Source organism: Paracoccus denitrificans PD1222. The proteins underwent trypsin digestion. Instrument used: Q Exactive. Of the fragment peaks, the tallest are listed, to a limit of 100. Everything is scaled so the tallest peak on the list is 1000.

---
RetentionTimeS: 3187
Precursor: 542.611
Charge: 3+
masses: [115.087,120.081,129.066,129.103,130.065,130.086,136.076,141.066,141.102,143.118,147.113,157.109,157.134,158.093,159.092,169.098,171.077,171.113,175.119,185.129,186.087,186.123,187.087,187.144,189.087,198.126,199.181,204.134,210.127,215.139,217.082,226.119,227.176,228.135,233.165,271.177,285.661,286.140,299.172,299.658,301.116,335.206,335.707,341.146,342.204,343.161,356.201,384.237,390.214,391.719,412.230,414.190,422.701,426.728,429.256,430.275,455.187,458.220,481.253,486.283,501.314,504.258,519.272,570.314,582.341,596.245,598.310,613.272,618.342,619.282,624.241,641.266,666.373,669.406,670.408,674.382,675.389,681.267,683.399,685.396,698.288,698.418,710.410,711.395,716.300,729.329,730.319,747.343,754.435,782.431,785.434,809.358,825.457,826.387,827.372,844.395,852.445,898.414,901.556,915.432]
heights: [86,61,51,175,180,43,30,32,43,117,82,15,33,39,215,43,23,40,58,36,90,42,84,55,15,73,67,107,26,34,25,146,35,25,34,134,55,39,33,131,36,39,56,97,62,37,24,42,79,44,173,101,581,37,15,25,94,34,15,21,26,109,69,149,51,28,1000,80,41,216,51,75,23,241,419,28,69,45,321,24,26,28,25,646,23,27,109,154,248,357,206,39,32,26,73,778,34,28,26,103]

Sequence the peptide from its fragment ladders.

The precursor ion at m/z 542.611 carries charge 3+, so its neutral mass is 1624.811 Da.

Reading the y ions from the C-terminus, with water plus a proton (19.018) as the start:
y1 147.113: +128.095 = K
y2 204.134: +57.021 = G
y3 390.214: +186.080 = W
y4 504.258: +114.044 = N
y5 619.282: +115.024 = D
y6 747.343: +128.061 = Q
y7 844.395: +97.052 = P
y8 915.432: +71.037 = A
Between the last y ion and the whole peptide (MH+): 710.39 = a gap of unknown composition

b-ion ladder, read starting at the N-terminus, from a single proton (1.007):
b ion 412.230: +411.223 = a gap of unknown composition
b ion 598.310: +186.080 = W
b ion 711.395: +113.085 = L/I
b ion 782.431: +71.036 = A

Reading, N- to C-terminus: <gap 411.223>WLAPQDNWGK (unresolved stretches are given as masses). Any L could be I.

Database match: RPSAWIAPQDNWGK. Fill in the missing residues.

411.223: RPSA, 411.223 by calculation
Peptide mass: 1624.811 Da (calculated).

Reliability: 99%
Peaks accounted for: 598.31 b5 | 844.40 y7 | 711.40 b6 | 422.70 y7(2+) | 782.43 b7 | 683.40 a6 | 754.44 a7 | 619.28 y5 | 159.09 imm W | 129.10 y1-18 | 412.23 b4 | 747.34 y6 | 570.31 a5 | 226.12 internal PQ | 299.66 b5(2+) | 504.26 y4 | 730.32 y6-17 | 204.13 y2 | 915.43 y8 | 414.19 y7-17(2+) | 341.15 internal PQD | 455.19 internal PQDN | 147.11 y1 | 390.21 y3 | 641.27 internal PQDNW | 198.13 internal PQ-28 | 827.37 y7-17 | 391.72 b7(2+) | 130.09 y1-17 | 141.10 internal AP-28 | 169.10 internal AP | 186.12 y2-18 | 384.24 a4 | 185.13 internal IA | 458.22 y8(2+) | 157.13 internal IA-28 | 898.41 y8-17 | 729.33 y6-18 | 698.29 internal PQDNWG | 826.39 y7-18 | 356.20 b6(2+)
Probable second peptide in the scan: AGGIDPAAALAR/2 at m/z 541.80, with 129.07 b2 | 175.12 y1 | 186.09 b3 | 299.17 b4 | 430.28 y4 | 501.31 y5 | 669.41 y7